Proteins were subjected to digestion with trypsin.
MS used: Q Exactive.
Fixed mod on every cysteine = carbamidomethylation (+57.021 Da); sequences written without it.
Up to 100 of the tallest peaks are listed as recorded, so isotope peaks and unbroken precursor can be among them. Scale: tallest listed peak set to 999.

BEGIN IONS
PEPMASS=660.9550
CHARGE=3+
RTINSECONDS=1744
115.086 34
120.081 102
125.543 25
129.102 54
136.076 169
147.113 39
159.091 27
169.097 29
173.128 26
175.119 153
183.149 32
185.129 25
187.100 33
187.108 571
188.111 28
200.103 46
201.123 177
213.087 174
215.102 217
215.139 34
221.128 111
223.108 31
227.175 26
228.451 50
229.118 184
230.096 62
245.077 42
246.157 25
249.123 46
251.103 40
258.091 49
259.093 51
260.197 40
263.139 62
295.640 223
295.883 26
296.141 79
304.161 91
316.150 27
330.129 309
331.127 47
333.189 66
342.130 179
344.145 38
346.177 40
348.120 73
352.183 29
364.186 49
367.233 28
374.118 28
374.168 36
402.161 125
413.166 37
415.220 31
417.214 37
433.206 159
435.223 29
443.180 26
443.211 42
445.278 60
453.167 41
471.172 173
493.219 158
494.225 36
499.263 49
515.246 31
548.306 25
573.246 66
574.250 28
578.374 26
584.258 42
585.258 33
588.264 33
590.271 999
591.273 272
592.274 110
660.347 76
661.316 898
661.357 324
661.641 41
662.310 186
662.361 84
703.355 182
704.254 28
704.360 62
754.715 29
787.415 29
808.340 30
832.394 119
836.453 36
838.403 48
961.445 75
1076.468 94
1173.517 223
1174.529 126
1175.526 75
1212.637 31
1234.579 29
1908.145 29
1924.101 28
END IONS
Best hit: DVDIDSYPDEELPCSAR (99%)
Modified residues: only the fixed ones
Chemical formula: C82H125N21O34S
Error: +0.7 ppm
Backbone bonds with an ion: 13 of 16
Taxon: Homo sapiens
Residues whose order the peaks leave open: D1-V2, D5-Y7
Fragment ions:
175.119	y1+ +R
246.157	y2+ +A
333.189	y3+ +S
493.219	y4+ +C
590.271	y5+ +P
295.640	y5++
703.355	y6+ +L
352.183	y6++
832.394	y7+ +E
961.445	y8+ +E
1076.468	y9+ +D
1173.517	y10+ +P
215.102	b2+ +DV
330.129	b3+ +D
443.211	b4+ +I
808.340	b7+ +DSY
573.246	y5-NH3+
187.108	a2+
415.220	a4+
201.123	internal-DI-CO
213.087	internal-PD
223.108	internal-SY-CO
229.118	internal-DI
230.096	internal-PC-CO
245.077	internal-DE
251.103	internal-SY
258.091	internal-PC
259.093	internal-EE
316.150	internal-IDS
342.130	internal-PDE
344.145	internal-DID
374.118	internal-DEE
471.172	internal-PDEE
584.258	internal-PDEEL
136.076	Imm-Y
188.111	a2+ M+1
296.141	y5++ M+1
494.225	y4+ M+1
574.250	y5-NH3+ M+1
585.258	internal-PDEEL M+1
591.273	y5+ M+1
592.274	y5+ M+2
704.360	y6+ M+1
1174.529	y10+ M+1
1175.526	y10+ M+2